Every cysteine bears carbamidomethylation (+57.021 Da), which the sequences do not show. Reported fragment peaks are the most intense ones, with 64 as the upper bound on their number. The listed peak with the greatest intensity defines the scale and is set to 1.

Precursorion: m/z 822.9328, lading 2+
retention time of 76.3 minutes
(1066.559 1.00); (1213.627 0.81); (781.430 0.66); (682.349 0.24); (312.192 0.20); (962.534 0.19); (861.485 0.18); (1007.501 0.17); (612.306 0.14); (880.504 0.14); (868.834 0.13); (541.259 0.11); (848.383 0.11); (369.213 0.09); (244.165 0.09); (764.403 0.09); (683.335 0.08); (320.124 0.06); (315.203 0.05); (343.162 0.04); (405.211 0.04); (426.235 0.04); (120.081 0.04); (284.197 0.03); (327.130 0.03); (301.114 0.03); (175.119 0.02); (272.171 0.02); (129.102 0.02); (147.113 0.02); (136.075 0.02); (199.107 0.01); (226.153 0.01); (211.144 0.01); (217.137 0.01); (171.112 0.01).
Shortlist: {"NGFLFGEVPINGQPR": "90%"}
Modified residues: none
Molecular formula: C75H113N21O21
Monoisotopic mass: 1643.8420 Da
Bond coverage: 6 of 14
Precursor neutral mass: 1643.851 Da
Order taken from the database: N1-L4, G6-E7, P9-Q13
Ion assignments: y10 (1066.559), y11 (1213.627), y7 (781.430), y8 (880.504), y7-NH3 (764.403), imm F (120.081), y1 (175.119), y2 (272.171), int. PI (211.144)

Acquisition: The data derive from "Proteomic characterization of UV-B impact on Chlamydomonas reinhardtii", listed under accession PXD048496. Species: Chlamydomonas reinhardtii. Experimental condition: material: cells, membrane-enriched pellet; treatment: control (UV-B blocked); time: 16 h; medium: High Salt Medium. The protease here was trypsin. Tandem mass spectra were obtained on Q Exactive HF.